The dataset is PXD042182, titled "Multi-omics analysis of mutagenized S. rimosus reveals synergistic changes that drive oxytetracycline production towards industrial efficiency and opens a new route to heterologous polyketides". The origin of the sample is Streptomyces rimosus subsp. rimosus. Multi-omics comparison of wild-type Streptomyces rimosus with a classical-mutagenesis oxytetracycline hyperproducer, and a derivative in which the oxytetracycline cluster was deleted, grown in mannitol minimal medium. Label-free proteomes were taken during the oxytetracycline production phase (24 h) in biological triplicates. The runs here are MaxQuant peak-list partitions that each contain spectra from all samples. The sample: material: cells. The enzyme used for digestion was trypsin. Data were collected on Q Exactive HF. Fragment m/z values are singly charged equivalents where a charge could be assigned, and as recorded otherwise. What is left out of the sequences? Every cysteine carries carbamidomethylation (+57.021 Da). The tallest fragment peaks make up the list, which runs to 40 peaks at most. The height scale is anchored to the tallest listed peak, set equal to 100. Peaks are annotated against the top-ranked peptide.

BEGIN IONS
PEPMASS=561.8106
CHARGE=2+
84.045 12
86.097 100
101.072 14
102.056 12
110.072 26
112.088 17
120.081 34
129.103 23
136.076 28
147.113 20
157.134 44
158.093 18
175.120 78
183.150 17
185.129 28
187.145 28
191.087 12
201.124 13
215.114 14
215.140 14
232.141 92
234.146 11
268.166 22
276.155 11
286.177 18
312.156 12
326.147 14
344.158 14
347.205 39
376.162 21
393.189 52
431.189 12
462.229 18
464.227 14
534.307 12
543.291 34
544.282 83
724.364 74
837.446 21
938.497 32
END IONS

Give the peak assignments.
m/z 86.097: Imm-L/I
m/z 175.120: y1+
m/z 724.364: y6+
m/z 157.134: a2+
m/z 347.205: y3+
m/z 543.291: y5-H2O+
m/z 938.497: y8+
m/z 185.129: b2+
m/z 187.145: internal LT-CO
m/z 136.076: Imm-Y
m/z 268.166: b3-H2O+
m/z 837.446: y7+
m/z 286.177: b3+
m/z 462.229: y4+
m/z 158.093: y1-NH3+
m/z 112.088: Imm-R-NH3
m/z 215.140: internal LT

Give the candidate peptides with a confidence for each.
ALTLYVDTAR - 99%

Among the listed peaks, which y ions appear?
y1, y3, y4, y6, y7 and y8.